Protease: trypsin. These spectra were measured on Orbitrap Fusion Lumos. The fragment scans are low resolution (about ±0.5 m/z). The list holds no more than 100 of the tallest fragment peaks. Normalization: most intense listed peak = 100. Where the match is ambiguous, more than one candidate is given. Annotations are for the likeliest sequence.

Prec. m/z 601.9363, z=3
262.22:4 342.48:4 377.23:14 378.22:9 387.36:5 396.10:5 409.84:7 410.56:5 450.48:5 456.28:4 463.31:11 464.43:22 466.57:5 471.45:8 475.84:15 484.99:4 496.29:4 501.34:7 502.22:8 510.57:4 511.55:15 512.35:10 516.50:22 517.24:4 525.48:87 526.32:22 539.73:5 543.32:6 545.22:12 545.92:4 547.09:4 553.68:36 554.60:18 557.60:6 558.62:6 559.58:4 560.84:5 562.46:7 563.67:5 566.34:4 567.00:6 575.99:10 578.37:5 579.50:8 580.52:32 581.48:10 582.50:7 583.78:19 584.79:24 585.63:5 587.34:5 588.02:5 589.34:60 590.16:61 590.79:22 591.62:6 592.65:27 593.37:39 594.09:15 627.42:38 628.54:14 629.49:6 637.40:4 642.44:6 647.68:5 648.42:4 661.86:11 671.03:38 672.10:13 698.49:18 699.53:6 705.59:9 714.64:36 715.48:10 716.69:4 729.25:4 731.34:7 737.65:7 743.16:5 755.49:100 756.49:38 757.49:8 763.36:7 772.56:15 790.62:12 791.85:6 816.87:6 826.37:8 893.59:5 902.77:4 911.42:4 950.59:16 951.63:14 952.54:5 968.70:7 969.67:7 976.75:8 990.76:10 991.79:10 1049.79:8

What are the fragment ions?
y2 +SR: 262.22
y3 +D: 377.23
y4 +S: 464.43
y5 +Y: 627.42
y6 +A: 698.49
y7 +G: 755.49
y10^2+ +GGV: 484.99
b4: 501.34
b5 +M(ox): 648.42
b9: 950.59
b10^2+ +V: 525.48
b11^2+ +G: 553.68
b12^2+ +A: 589.34
b13^2+ +Y: 671.03
b14^2+ +S: 714.64
b10-H2O^2+: 516.50
b12-H2O^2+: 580.52
b14-H2O^2+: 705.59
b9^2+ or y10-H2O^2+: 475.84
y5 iso1: 628.54
y6 iso1: 699.53
y7 iso1: 756.49

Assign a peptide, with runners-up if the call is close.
{"HYLSM(ox)TSGGVGAYSDSR": "very high"}

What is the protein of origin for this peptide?
Aminotransferase class I/classII large domain-containing protein (SELMODRAFT_145611, D8RBH6), residues 91 to 107.